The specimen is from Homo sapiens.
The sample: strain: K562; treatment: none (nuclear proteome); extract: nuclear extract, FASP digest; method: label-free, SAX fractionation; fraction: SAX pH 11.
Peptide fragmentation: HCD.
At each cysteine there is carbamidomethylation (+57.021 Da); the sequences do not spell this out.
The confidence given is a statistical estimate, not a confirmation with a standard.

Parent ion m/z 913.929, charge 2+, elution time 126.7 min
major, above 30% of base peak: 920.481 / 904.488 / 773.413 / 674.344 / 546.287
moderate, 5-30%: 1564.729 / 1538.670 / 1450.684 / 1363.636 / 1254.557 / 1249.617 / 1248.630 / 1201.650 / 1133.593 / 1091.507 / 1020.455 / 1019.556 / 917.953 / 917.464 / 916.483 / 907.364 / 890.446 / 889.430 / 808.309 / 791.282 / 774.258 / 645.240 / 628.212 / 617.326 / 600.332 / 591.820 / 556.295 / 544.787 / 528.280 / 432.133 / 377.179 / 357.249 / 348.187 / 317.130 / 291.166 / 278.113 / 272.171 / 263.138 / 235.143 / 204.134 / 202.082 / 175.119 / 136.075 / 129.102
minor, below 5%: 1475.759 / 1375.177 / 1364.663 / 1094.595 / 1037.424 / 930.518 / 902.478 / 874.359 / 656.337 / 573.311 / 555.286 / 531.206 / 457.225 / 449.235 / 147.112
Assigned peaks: y(1) 147.112; y(2) 204.134; y(3) 291.166; y(4) 348.187; y(5) 449.235; y(6) 546.287; y(7) 617.326; y(8) 674.344; y(9) 773.413; y(10) 920.481; y(11) 1019.556; y(12) 1133.593; y(13) 1248.630; y(14) 1363.636; y(15) 1450.684; y(16) 1564.729; b(2) 263.138; b(3) 377.179; b(7) 808.309; y(1)-H2O 129.102; y(6)-H2O 528.280; y(8)-H2O 656.337; y(10)-H2O 902.478; b(7)-NH3 791.282; b(9)-NH3 1037.424; a(2) 235.143; NS internal 202.082; YN internal 278.113; NSDD internal 432.133; immonium Y 136.075
Top hit: VYNSDDNVFVGAPTGSGK 0.99
Formula: C79H119N21O29
Intensity explained: 63%
From protein: U5 small nuclear ribonucleoprotein 200 kDa helicase (SNRNP200, O75643)
Protein positions: 1339-1356
Protein's organism: Homo sapiens
Residues the ladder does not order: V1-Y2